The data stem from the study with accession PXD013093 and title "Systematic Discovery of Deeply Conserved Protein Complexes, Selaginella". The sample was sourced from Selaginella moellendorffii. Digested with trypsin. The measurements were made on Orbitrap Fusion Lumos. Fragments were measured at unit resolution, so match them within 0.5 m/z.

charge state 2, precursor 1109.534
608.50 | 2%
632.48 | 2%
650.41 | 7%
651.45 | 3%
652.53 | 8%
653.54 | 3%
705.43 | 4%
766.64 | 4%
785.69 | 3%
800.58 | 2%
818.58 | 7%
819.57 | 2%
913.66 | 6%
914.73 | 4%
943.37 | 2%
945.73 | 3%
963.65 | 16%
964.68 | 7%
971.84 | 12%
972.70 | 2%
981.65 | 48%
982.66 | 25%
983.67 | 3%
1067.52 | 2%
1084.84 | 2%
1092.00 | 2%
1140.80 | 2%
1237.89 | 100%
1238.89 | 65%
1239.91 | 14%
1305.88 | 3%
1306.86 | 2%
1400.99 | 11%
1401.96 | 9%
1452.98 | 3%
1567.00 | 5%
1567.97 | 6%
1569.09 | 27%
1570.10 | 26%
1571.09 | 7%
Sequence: YLGGSGDPAYPGGIFNPFGFGK, 90%
Modified residues: none; Calculated monoisotopic mass: 2217.0531 Da; Share of listed intensity explained: 90%; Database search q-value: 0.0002
Labelled peaks: b7-H2O = 632.48 | b7 = 650.41 | b7 iso1 = 651.45 | y6 = 652.53 | y6 iso1 = 653.54 | y7 = 766.64 | b9-H2O = 800.58 | b9 = 818.58 | b9 iso1 = 819.57 | y8 = 913.66 | y19++ = 943.37 | b10-H2O = 963.65 | b10-H2O iso1 = 964.68 | y20++ = 971.84 | b10 = 981.65 | b10 iso1 = 982.66 | y11 = 1140.80 | y12 = 1237.89 | y12 iso1 = 1238.89 | b14 = 1305.88 | b14 iso1 = 1306.86 | y13 = 1400.99 | y13 iso1 = 1401.96 | b15 = 1452.98 | b16 = 1567.00 | b16 iso1 = 1567.97 | y15 = 1569.09 | y15 iso1 = 1570.10